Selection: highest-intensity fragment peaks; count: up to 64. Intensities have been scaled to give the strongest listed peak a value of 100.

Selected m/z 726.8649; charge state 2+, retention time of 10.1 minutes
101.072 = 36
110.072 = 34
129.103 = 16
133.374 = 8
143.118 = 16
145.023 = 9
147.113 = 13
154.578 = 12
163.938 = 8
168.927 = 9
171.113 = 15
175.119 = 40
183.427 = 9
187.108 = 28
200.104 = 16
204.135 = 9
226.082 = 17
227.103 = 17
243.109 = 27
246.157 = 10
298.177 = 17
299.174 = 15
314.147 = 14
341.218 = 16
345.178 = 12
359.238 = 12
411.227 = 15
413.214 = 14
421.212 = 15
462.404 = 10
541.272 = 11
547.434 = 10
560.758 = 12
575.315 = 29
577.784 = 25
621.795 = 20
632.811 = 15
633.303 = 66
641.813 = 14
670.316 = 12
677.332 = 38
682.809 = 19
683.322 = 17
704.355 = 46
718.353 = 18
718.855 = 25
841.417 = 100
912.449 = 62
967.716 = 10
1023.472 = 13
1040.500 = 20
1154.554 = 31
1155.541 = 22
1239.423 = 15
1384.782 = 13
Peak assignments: {"y1+ +R": 175.119, "y2+ +A": 246.157, "y3+ +L": 359.238, "y5+ +SE": 575.315, "y6+ +E": 704.355, "y7+ +H": 841.417, "y7++": 421.212, "y8+ +A": 912.449, "y9+ +Q": 1040.500, "y10+ +N": 1154.554, "y10++": 577.784, "y11++ +Q": 641.813, "y12++ +A": 677.332, "b2+ +VA": 171.113, "b3+ +Q": 299.174, "b4+ +N": 413.214, "b5+ +Q": 541.272, "y9-NH3+": 1023.472, "y11-H2O++": 632.811, "y11-NH3++": 633.303, "a2+": 143.118, "parent-NH3++": 718.353, "int(AQ)": 200.104, "int(QN)": 243.109, "int(AQN)": 314.147, "imm. Q": 101.072, "imm. H": 110.072, "parent-NH3++ isotope": 718.855}
Candidate: VAQNQAHESELAR
Confidence: confident, 99%
Other possibilities: none
Mods: none | Molecular formula: C59H97N21O22 | Theoretical neutral mass: 1451.7117 Da | Precursor error: +2.4 ppm | Intensity explained: 68% | Bond coverage: 11 of 12 | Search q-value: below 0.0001 | Neutral mass: 1451.715 Da | Stretches of unproven order: S9-E10

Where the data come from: Protease: trypsin. For these spectra the fragmentation method was HCD.